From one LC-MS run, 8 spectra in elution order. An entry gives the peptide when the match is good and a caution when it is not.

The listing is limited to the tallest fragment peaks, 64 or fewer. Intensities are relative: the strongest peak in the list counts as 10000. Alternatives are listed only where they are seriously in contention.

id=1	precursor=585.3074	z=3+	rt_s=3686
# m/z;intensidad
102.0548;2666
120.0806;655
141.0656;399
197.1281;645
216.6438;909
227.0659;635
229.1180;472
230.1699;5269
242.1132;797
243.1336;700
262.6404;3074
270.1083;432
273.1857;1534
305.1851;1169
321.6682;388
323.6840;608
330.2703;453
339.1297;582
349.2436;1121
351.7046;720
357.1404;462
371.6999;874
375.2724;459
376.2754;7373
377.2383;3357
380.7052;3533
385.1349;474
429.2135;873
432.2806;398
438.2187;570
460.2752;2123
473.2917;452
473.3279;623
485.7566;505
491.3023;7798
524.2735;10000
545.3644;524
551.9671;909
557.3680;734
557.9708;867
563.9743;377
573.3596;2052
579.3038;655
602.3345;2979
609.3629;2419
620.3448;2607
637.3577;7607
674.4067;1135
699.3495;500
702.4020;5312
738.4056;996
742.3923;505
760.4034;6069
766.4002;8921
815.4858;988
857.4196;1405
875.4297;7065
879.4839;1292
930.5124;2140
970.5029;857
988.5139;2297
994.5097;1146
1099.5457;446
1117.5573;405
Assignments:
  102.0548 imm E
  120.0806 imm F
  227.0659 int EN[Ammonia-loss]
  229.1180 int LD
  230.1699 intact tag
  243.1336 int IE
  349.2436 a1
  371.6999 y5-H2O²⁺
  376.2754 y1
  377.2383 b1
  380.7052 y5²⁺
  385.1349 int GTEN[Ammonia-loss]
  429.2135 y6-H2O²⁺
  438.2187 y6²⁺
  460.2752 b2-CH4SO
  473.2917 y2
  485.7566 y7-H2O²⁺
  524.2735 b2
  563.9743 precursor-CH4SO³⁺
  573.3596 b3-CH4SO
  579.3038 precursor-H2O³⁺
  602.3345 y3
  609.3629 a3
  637.3577 b3
  702.4020 b4-CH4SO
  738.4056 a4
  742.3923 y5-H2O
  760.4034 y5
  766.4002 b4
  815.4858 b5-CH4SO
  857.4196 y6-H2O
  875.4297 y6
  879.4839 b5
  930.5124 b6-CH4SO
  970.5029 y7-H2O
  988.5139 y7
  994.5097 b6
  1099.5457 y8-H2O
  1117.5573 y8
Putative peptide: [TMT6plex]-FM[Oxidation]IELDGTEN[Ammonia-loss]K[TMT6plex]
How sure: 75%
Alternatives: nothing close

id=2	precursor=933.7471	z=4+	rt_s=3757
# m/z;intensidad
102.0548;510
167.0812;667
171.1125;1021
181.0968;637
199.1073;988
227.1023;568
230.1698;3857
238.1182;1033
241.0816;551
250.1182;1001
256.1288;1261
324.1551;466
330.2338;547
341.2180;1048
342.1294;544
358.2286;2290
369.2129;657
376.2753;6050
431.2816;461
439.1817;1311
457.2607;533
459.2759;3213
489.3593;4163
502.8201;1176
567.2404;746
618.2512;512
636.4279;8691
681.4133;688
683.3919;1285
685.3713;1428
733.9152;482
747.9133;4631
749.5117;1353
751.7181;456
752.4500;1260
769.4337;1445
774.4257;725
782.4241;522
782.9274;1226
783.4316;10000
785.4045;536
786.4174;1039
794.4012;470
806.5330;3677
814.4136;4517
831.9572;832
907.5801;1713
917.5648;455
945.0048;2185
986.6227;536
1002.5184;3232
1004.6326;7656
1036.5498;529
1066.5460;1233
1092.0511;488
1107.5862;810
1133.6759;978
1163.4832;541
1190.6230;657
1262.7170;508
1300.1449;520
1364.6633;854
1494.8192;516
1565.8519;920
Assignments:
  102.0548 imm E
  167.0812 int S[Dehydrated]P
  171.1125 int GI
  181.0968 int TP-H2O
  199.1073 int TP
  227.1023 int PE
  230.1698 intact tag
  238.1182 int PTG-H2O
  256.1288 int PTG
  324.1551 int EPP
  330.2338 a1
  342.1294 int PED
  358.2286 b1
  369.2129 int PTGI
  376.2753 y1
  431.2816 a2
  439.1817 int PPED
  459.2759 b2
  489.3593 y2
  502.8201 y7²⁺
  567.2404 int PPEDQ
  636.4279 y3
  681.4133 int EPPK[TMT6plex]
  683.3919 b8²⁺
  685.3713 b4
  747.9133 b9²⁺
  749.5117 y4
  752.4500 int PPK[TMT6plex]EA
  774.4257 b10-H2O²⁺
  783.4316 b10²⁺
  786.4174 a5
  806.5330 y5
  814.4136 b5
  831.9572 b11²⁺
  907.5801 y6
  945.0048 b13²⁺
  986.6227 y7-H2O
  1002.5184 b14²⁺
  1004.6326 y7
  1066.5460 b15²⁺
  1092.0511 b16-H2O²⁺
  1133.6759 y8
  1262.7170 y9
  1300.1449 b20²⁺
  1364.6633 b21²⁺
  1494.8192 b9
  1565.8519 b10
Putative peptide: [TMT6plex]-QTPEEPPK[TMT6plex]EAPPEDQS[Dehydrated]PTAEEPTGIFLK[TMT6plex]
How sure: 60%
Alternatives: [TMT6plex]-QTPEEPPK[TMT6plex]EAPPEDQSPT[Dehydrated]AEEPTGIFLK[TMT6plex] [25%]
The peaks do not settle the modification site.
Species: Mus musculus

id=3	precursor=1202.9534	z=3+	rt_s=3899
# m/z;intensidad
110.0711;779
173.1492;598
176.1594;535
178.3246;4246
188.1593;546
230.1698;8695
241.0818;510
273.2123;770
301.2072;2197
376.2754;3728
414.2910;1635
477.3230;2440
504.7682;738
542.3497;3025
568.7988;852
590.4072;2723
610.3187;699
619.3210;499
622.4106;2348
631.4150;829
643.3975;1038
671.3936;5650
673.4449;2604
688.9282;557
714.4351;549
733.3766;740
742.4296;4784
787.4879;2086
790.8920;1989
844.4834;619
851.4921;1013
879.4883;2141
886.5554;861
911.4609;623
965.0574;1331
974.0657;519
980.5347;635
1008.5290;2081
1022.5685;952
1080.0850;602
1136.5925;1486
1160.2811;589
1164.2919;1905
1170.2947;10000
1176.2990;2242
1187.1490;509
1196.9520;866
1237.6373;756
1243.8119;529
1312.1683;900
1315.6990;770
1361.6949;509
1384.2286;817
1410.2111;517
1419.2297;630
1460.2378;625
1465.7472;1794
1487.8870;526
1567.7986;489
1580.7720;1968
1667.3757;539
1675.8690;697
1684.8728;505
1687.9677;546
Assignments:
  110.0711 imm H
  230.1698 intact tag
  273.2123 a1
  301.2072 b1
  376.2754 y1
  414.2910 b2
  477.3230 y2
  504.7682 b7²⁺
  542.3497 b3
  568.7988 b8²⁺
  590.4072 y3
  610.3187 b9-H3PO4²⁺
  622.4106 y7-H2O²⁺
  631.4150 y7²⁺
  643.3975 a4
  671.3936 b4
  673.4449 y4-H2O
  688.9282 y8²⁺
  714.4351 a5
  742.4296 b5
  787.4879 y5-H2O
  844.4834 y11-H2O²⁺
  851.4921 a6
  879.4883 b6
  886.5554 y6-H2O
  965.0574 y13-H2O²⁺
  974.0657 y13²⁺
  980.5347 a7
  1008.5290 b7
  1022.5685 y14-H2O²⁺
  1080.0850 y15-H2O²⁺
  1136.5925 b8
  1170.2947 precursor-H3PO4³⁺
  1187.1490 y17-H3PO4²⁺
  1196.9520 precursor-H2O³⁺
  1243.8119 y7-H2O
  1315.6990 y19-H3PO4²⁺
  1384.2286 y20-H3PO4²⁺
  1460.2378 b22-H3PO4²⁺
  1487.8870 y9-H2O
  1687.9677 y11-H2O
Putative peptide: [TMT6plex]-ALQEAHQ[Deamidated]QT[Phospho]LDDLQAEEDK[TMT6plex]VNTLTK[TMT6plex]
How sure: 75%
Alternatives: [TMT6plex]-ALQEAHQQTLDDLQAEEDK[TMT6plex]VNT[Phospho]LTK[TMT6plex] isolated at M+1 [15%]

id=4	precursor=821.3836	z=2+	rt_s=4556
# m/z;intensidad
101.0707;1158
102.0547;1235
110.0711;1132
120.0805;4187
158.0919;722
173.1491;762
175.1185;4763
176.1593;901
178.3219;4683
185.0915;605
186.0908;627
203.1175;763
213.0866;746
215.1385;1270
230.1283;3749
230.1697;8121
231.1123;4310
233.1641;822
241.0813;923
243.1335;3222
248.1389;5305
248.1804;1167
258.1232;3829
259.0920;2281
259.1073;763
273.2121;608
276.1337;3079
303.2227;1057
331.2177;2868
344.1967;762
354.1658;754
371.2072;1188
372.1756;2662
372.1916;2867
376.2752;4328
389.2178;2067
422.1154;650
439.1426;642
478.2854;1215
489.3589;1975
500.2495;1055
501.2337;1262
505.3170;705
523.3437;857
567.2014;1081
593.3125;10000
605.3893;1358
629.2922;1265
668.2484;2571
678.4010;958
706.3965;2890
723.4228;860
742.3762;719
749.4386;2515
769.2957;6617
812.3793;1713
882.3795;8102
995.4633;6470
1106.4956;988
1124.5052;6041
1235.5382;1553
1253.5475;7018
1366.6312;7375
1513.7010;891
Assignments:
  101.0707 a1
  102.0547 imm E
  120.0805 imm F
  158.0919 y1-NH3
  175.1185 y1
  215.1385 int LT
  241.0813 int EE-H2O
  243.1335 int LE
  248.1389 a2
  258.1232 b2-H2O
  259.0920 int EE
  259.1073 b2-NH3
  276.1337 b2
  354.1658 int LEE-H2O
  371.2072 b3-H2O
  372.1756 int LEE
  372.1916 b3-NH3
  389.2178 b3
  422.1154 y3-NH3
  439.1426 y3
  500.2495 b4-H2O
  501.2337 b4-NH3
  567.2014 y4
  629.2922 b5-H2O
  668.2484 y5
  742.3762 b6-H2O
  769.2957 y6
  812.3793 precursor-H2O²⁺
  882.3795 y7
  995.4633 y8
  1106.4956 y9-H2O
  1124.5052 y9
  1235.5382 y10-H2O
  1253.5475 y10
  1366.6312 y11
  1513.7010 y12
Putative peptide: QFLEELLTTQC[Methylthio]DR
How sure: 99%
Alternatives: nothing close

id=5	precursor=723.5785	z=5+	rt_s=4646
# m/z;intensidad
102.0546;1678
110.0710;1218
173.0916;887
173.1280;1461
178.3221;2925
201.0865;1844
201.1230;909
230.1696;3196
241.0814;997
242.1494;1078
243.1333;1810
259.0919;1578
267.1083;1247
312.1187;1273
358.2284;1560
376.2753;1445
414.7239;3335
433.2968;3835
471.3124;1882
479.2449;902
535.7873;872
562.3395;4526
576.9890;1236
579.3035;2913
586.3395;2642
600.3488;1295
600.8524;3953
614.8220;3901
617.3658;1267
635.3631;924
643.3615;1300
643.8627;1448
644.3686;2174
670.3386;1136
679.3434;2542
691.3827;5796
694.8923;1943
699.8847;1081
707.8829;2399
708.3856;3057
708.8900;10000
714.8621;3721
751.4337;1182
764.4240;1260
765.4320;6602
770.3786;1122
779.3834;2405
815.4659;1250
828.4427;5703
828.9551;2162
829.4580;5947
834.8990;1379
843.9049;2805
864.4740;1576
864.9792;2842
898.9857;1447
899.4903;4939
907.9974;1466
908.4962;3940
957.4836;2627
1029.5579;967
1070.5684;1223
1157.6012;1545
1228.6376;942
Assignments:
  102.0546 imm E
  110.0710 imm H
  173.0916 int Q[Deamidated]A-CO
  173.1280 int SL-CO
  201.0865 int Q[Deamidated]A
  201.1230 int SL
  230.1696 intact tag
  241.0814 int EE-H2O
  243.1333 int IE
  259.0919 int EE
  267.1083 int EH
  358.2284 b1
  376.2753 y1
  414.7239 y5²⁺
  433.2968 y2
  471.3124 b2
  479.2449 y6²⁺
  535.7873 y7²⁺
  562.3395 y3
  579.3035 y8²⁺
  614.8220 y9²⁺
  670.3386 y10-H2O²⁺
  679.3434 y10²⁺
  691.3827 y4
  714.8621 y11²⁺
  770.3786 y12-H2O²⁺
  779.3834 y12²⁺
  828.4427 y5
  834.8990 y13-H2O²⁺
  843.9049 y13²⁺
  898.9857 b12-H2O²⁺
  899.4903 b12-NH3²⁺
  907.9974 b12²⁺
  957.4836 y6
  1070.5684 y7
  1157.6012 y8
  1228.6376 y9
Putative peptide: [TMT6plex]-QIEQEK[TMT6plex]SELQ[Deamidated]AALEEAEASLEHEEGK[TMT6plex]
How sure: 45%
Alternatives: [TMT6plex]-QIEQ[Deamidated]EK[TMT6plex]SELQAALEEAEASLEHEEGK[TMT6plex] [30%]; [TMT6plex]-QIEQEK[TMT6plex]SELQAALEEAEASLEHEEGK[TMT6plex] isolated at M+1 [15%]
Species: Mus musculus

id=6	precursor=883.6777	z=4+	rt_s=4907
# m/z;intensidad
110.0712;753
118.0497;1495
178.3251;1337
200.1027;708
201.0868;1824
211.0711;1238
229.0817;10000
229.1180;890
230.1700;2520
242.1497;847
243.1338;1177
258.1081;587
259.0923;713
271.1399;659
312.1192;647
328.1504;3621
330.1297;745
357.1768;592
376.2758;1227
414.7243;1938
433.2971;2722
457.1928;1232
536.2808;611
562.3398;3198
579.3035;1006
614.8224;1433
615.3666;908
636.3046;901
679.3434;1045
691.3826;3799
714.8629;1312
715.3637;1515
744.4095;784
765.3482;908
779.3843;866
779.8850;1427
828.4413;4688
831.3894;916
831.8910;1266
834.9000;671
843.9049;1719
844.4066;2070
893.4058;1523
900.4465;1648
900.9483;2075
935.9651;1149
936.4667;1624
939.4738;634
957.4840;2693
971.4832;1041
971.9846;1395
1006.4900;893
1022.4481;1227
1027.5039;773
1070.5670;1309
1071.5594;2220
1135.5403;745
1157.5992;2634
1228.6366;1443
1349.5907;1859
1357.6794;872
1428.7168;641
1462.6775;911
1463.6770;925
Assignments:
  110.0712 imm H
  200.1027 int QA
  201.0868 int EA
  229.1180 int VE
  230.1700 intact tag
  242.1497 int LQ
  243.1338 int EL
  258.1081 int EQ
  259.0923 int EE
  271.1399 int QAA
  312.1192 int EEA-H2O
  330.1297 int EEA
  357.1768 int VEQ
  376.2758 y1
  414.7243 y5²⁺
  433.2971 y2
  536.2808 b6²⁺
  562.3398 y3
  579.3035 y8²⁺
  614.8224 y9²⁺
  679.3434 y10²⁺
  691.3826 y4
  714.8629 y11²⁺
  715.3637 y11²⁺ iso1
  779.3843 y12²⁺
  779.8850 y12²⁺ iso1
  828.4413 y5
  831.3894 b11²⁺
  831.8910 b11²⁺ iso1
  834.9000 y13-H2O²⁺
  843.9049 y13²⁺
  844.4066 y13²⁺ iso1
  900.4465 y14²⁺
  900.9483 y14²⁺ iso1
  935.9651 y15²⁺
  936.4667 y15²⁺ iso1
  939.4738 y6-H2O
  957.4840 y6
  971.4832 y16²⁺
  971.9846 y16²⁺ iso1
  1070.5670 y7
  1071.5594 b6
  1157.5992 y8
  1228.6366 y9
  1349.5907 b8
  1357.6794 y10
  1428.7168 y11
  1462.6775 b9
  1463.6770 b9 iso1
Putative peptide: [TMT6plex]-QVEQEK[Succinyl]C[Methylthio]ELQAALEEAEASLEHEEGK[TMT6plex]
How sure: 45%
Alternatives: [TMT6plex]-QVEQEK[Succinyl]C[Methylthio]EIQAALEEAEASLEHEEGK[TMT6plex] [45%]
Mass alone cannot separate the I and L versions.

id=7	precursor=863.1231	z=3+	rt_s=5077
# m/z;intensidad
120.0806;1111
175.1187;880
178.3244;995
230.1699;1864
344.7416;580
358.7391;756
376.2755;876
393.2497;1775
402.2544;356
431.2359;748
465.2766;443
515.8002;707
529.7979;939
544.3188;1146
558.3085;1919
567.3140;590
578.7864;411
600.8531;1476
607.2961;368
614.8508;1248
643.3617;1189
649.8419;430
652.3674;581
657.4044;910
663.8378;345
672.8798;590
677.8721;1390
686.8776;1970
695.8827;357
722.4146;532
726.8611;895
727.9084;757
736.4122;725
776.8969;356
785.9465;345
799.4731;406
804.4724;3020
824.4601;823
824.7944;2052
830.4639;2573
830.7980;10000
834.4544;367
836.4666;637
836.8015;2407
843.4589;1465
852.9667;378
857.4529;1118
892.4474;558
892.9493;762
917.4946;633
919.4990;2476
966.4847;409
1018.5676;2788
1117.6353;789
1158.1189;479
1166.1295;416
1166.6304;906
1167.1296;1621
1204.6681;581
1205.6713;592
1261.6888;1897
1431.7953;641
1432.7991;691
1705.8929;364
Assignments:
  120.0806 imm F
  175.1187 y1
  230.1699 intact tag
  358.7391 b2²⁺
  393.2497 b3-H2O²⁺
  402.2544 b3²⁺
  431.2359 y4
  465.2766 b5-H3PO4²⁺
  529.7979 b6-H3PO4²⁺
  544.3188 y5
  558.3085 b7-H3PO4²⁺
  578.7864 b6²⁺
  607.2961 b7²⁺
  614.8508 b8-H3PO4²⁺
  643.3617 b9-H3PO4²⁺
  657.4044 y6
  663.8378 b8²⁺
  686.8776 b10-H3PO4²⁺
  726.8611 b10-H2O²⁺
  736.4122 b11-H3PO4²⁺
  785.9465 b12-H3PO4²⁺
  804.4724 y7
  830.4639 precursor-H3PO4³⁺
  843.4589 b13-H3PO4²⁺
  857.4529 precursor-NH3³⁺
  892.4474 b13²⁺
  892.9493 b13²⁺ iso1
  919.4990 y8
  1018.5676 y9
  1117.6353 y10
  1204.6681 y11
  1205.6713 y11 iso1
  1261.6888 y12
  1431.7953 y14
  1432.7991 y14 iso1
Putative peptide: [TMT6plex]-K[TMT6plex]Q[Deamidated]SGS[Phospho]EGLGSVVDFLLANAR
How sure: 90%
Alternatives: nothing close
Species: Mus musculus

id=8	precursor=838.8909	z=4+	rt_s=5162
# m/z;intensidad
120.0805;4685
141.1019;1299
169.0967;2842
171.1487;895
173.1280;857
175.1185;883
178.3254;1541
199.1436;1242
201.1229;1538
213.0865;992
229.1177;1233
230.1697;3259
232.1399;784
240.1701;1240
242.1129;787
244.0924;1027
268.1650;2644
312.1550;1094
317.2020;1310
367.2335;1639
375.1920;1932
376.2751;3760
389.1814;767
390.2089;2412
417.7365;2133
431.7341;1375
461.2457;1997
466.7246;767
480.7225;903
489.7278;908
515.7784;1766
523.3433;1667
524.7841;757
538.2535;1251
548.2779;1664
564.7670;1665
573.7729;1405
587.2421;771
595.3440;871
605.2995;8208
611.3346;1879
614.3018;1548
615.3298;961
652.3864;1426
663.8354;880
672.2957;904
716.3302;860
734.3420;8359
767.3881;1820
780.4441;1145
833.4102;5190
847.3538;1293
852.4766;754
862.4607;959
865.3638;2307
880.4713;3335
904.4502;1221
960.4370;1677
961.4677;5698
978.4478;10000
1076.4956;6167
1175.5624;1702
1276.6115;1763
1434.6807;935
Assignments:
  120.0805 imm F
  141.1019 int PA-CO
  169.0967 int PA
  171.1487 int VV-CO
  173.1280 int SL-CO
  175.1185 y1
  199.1436 int VV
  201.1229 int SL
  229.1177 int VE
  230.1697 intact tag
  232.1399 y2
  244.0924 int N[Deamidated]GA
  268.1650 int PAV
  317.2020 b1
  367.2335 int PAVV
  390.2089 y4
  461.2457 y5
  548.2779 y6
  595.3440 int PAVVVE
  605.2995 y7
  611.3346 b4-H3PO4
  716.3302 y8-H2O
  734.3420 y8
  833.4102 y9
  865.3638 b6-H3PO4
  904.4502 y10
  961.4677 y11
  978.4478 b7-H3PO4
  1076.4956 y12
  1175.5624 y13
  1276.6115 y14
  1434.6807 y16
Putative peptide: [TMT6plex]-SPS[Phospho]QS[Phospho]SLPAVVVETFSATVN[Deamidated]GAVEGSAGTGR
How sure: 90%
Alternatives: nothing close
Species: Mus musculus

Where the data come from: Species: Mus musculus. Conditions of this sample: strain: C57BL/6J; material: quadriceps muscle; extract: TiO2 phosphopeptide enrichment (acetyl-lysine flow-through); sex: female; mixed groups: young, aged, aged + Corylin, pooled reference. The enzyme used for digestion was trypsin. The spectra were recorded on Orbitrap Fusion Lumos.